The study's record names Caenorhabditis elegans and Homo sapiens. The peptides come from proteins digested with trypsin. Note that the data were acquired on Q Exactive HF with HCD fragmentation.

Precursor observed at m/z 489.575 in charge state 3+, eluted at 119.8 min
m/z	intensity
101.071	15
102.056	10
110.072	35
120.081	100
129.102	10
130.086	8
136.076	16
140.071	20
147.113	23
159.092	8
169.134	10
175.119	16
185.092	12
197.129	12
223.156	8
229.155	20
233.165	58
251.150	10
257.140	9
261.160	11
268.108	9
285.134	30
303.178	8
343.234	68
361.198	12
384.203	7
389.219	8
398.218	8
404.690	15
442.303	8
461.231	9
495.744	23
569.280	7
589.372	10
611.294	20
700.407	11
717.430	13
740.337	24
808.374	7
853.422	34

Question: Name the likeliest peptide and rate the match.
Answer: ETVFHLESYWR
Confidence in the match: high, 99%
Also possible: none

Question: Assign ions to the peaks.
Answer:
| m/z | ion |
|---|---|
| 102.056 | a1+ |
| 110.072 | imm H |
| 120.081 | imm F |
| 136.076 | imm Y |
| 159.092 | imm W |
| 175.119 | y1+ |
| 223.156 | int(HL-CO) |
| 251.150 | int(HL) |
| 257.140 | int(FH-CO) |
| 285.134 | int(FH) |
| 361.198 | y2+ |
| 384.203 | int(VFH) |
| 398.218 | int(FHL) |
| 495.744 | y7++ |
| 569.280 | y8++ |
| 611.294 | y4+ |
| 740.337 | y5+ |
| 853.422 | y6+ |
Apparently also in the isolation window: FLQFVPVK, 2+, precursor 489.30. Ions: y1+ 147.113, b2+ 261.160, y3+ 343.234, b3+ 389.219, y4+ 442.303, y5+ 589.372, y6+ 717.430